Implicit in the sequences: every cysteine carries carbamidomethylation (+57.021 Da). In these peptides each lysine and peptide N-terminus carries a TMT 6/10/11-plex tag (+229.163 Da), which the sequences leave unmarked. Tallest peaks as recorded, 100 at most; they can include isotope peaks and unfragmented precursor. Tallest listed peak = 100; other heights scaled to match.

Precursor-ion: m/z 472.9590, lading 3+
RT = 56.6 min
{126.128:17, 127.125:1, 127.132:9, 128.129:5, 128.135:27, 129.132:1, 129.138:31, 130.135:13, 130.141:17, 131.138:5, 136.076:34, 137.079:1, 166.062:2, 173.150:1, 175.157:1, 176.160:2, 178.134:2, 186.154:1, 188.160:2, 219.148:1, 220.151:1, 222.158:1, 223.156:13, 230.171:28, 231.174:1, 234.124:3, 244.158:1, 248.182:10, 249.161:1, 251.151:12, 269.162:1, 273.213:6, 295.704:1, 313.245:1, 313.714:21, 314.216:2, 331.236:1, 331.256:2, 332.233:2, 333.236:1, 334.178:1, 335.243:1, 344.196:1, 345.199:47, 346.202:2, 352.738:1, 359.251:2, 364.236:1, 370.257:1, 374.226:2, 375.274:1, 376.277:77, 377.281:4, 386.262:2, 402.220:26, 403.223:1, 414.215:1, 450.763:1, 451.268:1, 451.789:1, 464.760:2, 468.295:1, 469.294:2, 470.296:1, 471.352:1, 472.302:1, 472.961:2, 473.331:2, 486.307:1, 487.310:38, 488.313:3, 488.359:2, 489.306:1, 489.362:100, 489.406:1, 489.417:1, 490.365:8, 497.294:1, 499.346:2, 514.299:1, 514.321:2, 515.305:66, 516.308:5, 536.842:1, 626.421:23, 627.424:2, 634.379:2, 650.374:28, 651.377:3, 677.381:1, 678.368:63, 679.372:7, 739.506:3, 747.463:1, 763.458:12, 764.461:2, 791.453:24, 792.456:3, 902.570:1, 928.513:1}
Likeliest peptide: N[Deamidated]GIYLHLK (0.99)
Modified residues: deamidation on N1
Precursor mass error: +0.7 ppm
Share of listed intensity explained: 92%
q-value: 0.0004
Observed mass: 1415.855 Da
Labelled peaks:
mz,ion
376.277,y1+
489.362,y2+
626.421,y3+
313.714,y3++
739.506,y4+
370.257,y4++
902.570,y5+
451.789,y5++
536.842,y7++
345.199,b1+
402.220,b2+
515.305,b3+
678.368,b4+
791.453,b5+
928.513,b6+
464.760,b6++
359.251,y1-NH3+
471.352,y2-H2O+
497.294,b3-H2O+
374.226,a2+
487.310,a3+
650.374,a4+
763.458,a5+
472.961,prec+++
223.156,internal-LH-CO
251.151,internal-LH
334.178,internal-GIY
364.236,internal-LHL
414.215,internal-YLH
136.076,imm(Y)
230.171,whole tag
126.128,reporter ion
127.125,reporter ion
127.132,reporter ion
128.129,reporter ion
128.135,reporter ion
129.132,reporter ion
129.138,reporter ion
130.135,reporter ion
130.141,reporter ion
131.138,reporter ion
137.079,imm(Y) isotope
231.174,whole tag isotope
314.216,y3++ isotope
346.202,b1+ isotope
377.281,y1+ isotope
403.223,b2+ isotope
488.313,a3+ isotope
490.365,y2+ isotope
516.308,b3+ isotope
627.424,y3+ isotope
651.377,a4+ isotope
679.372,b4+ isotope
764.461,a5+ isotope
792.456,b5+ isotope

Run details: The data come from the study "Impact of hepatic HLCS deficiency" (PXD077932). The sample was sourced from Mus musculus. Cleaved with trypsin. The fragmentation method was HCD, and the measurements were made on Orbitrap Fusion Lumos.